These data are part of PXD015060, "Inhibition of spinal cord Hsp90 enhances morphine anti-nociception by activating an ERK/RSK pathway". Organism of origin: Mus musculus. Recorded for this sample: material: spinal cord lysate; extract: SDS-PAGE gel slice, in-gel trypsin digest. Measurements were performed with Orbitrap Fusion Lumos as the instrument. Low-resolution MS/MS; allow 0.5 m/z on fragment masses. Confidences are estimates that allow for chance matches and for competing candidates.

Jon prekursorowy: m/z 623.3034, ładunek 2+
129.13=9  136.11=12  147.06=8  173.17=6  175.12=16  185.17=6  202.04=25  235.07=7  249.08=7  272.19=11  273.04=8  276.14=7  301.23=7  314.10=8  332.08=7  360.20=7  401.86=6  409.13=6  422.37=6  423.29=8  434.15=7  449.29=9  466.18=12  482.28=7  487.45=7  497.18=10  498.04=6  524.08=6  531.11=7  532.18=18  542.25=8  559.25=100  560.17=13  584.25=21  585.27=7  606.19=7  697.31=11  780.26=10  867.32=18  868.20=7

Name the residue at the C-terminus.
The residue is arginine (R).

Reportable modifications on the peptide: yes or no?
Yes, modified as follows: oxidation on M5.

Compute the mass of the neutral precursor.
Multiplying (m/z − 1.00728) by 2 gives a neutral mass of 1244.592 Da.

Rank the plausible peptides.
{"SNLSM[Oxidation]ISHGQR": "near certain, 99%"}

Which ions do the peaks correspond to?
* 175.12 = y1
* 185.17 = b2-NH3
* 202.04 = b2
* 360.20 = y3
* 466.18 = y8++
* 497.18 = y4
* 531.11 = b5-H2O
* 532.18 = b5-NH3
* 584.25 = y5
* 585.27 = y5 13C
* 697.31 = y6